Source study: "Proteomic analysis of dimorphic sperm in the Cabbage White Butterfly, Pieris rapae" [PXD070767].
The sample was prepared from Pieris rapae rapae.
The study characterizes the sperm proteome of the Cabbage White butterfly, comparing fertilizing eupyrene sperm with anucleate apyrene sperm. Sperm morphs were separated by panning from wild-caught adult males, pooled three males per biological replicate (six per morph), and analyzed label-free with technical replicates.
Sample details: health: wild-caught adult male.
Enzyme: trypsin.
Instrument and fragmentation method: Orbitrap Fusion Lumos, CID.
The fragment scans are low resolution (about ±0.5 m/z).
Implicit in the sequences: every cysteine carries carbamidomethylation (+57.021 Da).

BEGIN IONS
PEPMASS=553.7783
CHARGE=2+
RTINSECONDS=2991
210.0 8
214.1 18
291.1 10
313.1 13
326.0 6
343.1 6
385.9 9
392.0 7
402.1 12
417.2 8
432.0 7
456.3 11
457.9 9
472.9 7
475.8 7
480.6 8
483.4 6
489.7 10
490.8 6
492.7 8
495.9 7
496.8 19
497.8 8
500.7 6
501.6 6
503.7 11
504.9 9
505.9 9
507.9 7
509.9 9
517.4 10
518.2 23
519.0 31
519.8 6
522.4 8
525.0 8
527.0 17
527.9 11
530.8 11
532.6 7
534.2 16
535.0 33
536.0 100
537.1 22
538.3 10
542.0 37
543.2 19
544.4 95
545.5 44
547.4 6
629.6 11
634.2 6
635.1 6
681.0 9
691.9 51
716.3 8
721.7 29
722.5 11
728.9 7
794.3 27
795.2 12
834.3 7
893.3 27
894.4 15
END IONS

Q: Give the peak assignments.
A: 214.1: b2; 291.1: y3; 313.1: b3; 392.0: y4; 544.4: precursor-H2O^2+; 634.2: y6; 794.3: y7; 795.2: y7 isotope; 893.3: y8; 894.4: y8 isotope

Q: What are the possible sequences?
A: VNVCELTSGK
Confidence: firm
Other contenders: none found

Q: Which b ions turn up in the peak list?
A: b2 and b3.

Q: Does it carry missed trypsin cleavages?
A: No missed cleavages.

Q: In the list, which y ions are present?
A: y3, y4, y6, y7 and y8.